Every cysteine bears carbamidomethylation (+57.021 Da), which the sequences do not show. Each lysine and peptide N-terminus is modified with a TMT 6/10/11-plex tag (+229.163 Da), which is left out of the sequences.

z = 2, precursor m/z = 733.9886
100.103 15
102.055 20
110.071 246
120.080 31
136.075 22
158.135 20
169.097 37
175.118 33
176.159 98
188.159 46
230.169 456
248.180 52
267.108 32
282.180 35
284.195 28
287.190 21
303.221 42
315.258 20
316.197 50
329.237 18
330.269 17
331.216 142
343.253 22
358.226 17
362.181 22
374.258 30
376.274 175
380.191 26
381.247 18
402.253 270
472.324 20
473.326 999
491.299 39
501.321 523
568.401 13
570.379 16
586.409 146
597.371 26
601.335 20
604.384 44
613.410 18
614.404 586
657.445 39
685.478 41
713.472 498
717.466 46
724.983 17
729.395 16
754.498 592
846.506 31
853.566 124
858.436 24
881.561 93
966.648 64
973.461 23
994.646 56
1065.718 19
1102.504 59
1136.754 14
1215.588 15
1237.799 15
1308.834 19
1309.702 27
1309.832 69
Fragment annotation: 376.274: y1 | 473.326: y2 | 586.409: y3 | 657.445: y4 | 754.498: y5 | 853.566: y6 | 966.648: y7 | 1065.718: y8 | 1136.754: y9 | 331.216: b1 | 402.253: b2 | 501.321: b3 | 614.404: b4 | 713.472: b5 | 881.561: b7 | 994.646: b8 | 568.401: y3-H2O | 303.221: a1 | 374.258: a2 | 685.478: a5 | 724.983: precursor-H2O^2+ | 169.097: int(PA) | 282.180: int(PAL) | 284.195: int(AVI) | 381.247: int(IVPA) | 230.169: whole tag
Peptide: TAVIVPALPK - 99%
Modifications: only the fixed ones
Chemical formula: C64[13C]8H125N13[15N]2O16
Explained intensity: 79%
Bonds covered: 9 of 9
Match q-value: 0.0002

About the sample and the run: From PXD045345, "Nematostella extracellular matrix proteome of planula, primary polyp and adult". Taxonomy: Nematostella vectensis. Sample conditions: material: decellularized mesoglea (extracellular matrix). Digested with trypsin. Spectra from Q Exactive.